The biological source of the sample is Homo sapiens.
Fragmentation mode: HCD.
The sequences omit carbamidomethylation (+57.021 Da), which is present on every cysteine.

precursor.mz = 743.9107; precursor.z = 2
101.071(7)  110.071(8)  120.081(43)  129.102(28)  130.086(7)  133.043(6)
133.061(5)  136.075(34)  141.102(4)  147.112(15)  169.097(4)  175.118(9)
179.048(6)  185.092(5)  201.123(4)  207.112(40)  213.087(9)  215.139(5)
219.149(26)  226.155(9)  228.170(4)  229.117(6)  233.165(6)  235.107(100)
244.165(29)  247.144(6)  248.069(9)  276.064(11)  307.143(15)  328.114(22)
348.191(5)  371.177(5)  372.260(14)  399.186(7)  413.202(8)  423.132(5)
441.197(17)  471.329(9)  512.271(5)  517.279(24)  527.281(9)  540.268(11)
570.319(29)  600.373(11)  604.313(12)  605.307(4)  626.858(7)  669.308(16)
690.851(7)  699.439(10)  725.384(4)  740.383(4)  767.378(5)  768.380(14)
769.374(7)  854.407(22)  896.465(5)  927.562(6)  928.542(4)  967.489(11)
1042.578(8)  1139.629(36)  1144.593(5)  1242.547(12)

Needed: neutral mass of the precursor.
1485.807 Da; that is (m/z − 1.00728) times 2.

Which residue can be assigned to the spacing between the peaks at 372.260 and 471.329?
Peak-to-peak difference 99.069; matches valine (V), residue mass 99.068.

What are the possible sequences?
1. YALPDDLVEVKPK (prob. 99%)

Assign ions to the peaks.
129.102 is y1-H2O+; 130.086 is y1-NH3+; 136.075 is Y immonium; 147.112 is y1+; 185.092 is int(PD-CO); 201.123 is int(DL-CO); 207.112 is a2+; 213.087 is int(PD); 226.155 is y2-H2O+; 228.170 is int(VK); 229.117 is int(DL); 235.107 is b2+; 244.165 is y2+; 328.114 is int(PDD); 348.191 is b3+; 372.260 is y3+; 441.197 is int(LPDD); 471.329 is y4+; 540.268 is int(PDDLV); 570.319 is y10++; 600.373 is y5+; 626.858 is y11++; 669.308 is int(PDDLVE); 699.439 is y6+; 1042.578 is y9+; 1139.629 is y10+

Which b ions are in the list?
b2 and b3.

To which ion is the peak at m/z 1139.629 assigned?
The annotation at m/z 1139.629 is y10+, which stands for the last 10 residues (PDDLVEVKPK), charge 1+.

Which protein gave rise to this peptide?
Plastin-1 (PLS1, Q14651), residues 599 to 611.

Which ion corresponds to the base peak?
Ion: b2+. m/z: 235.107. Corresponds to the first 2 residues (YA), charge 1+.